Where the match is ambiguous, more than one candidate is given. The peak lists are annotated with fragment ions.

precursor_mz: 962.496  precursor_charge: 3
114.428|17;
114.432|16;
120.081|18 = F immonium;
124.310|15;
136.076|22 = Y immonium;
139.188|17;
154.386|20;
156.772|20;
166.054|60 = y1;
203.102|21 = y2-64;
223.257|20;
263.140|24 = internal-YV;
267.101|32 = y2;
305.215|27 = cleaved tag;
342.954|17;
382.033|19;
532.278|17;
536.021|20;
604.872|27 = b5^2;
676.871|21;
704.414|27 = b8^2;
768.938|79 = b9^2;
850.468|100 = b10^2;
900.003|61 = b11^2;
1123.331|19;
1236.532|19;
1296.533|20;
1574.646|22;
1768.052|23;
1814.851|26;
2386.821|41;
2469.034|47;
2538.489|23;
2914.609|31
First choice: [TMTpro]-IK[TMTpro]WGDAGAEYVVESTGVFTTM[Oxidation] - fairly high, 90%
Molecular formula: C118[13C]14H203N25[15N]4O40S
Monoisotopic mass: 2884.4814 Da
Explained intensity: 51%
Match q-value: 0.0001
Neutral mass: 2884.466 Da

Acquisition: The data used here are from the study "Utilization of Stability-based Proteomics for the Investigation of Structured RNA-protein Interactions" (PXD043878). Taxonomy: Homo sapiens. The sample: strain: LNCaP; material: nuclear lysate. Digestion protease: trypsin. Spectra were acquired by HCD fragmentation; the instrument was Orbitrap Exploris 480.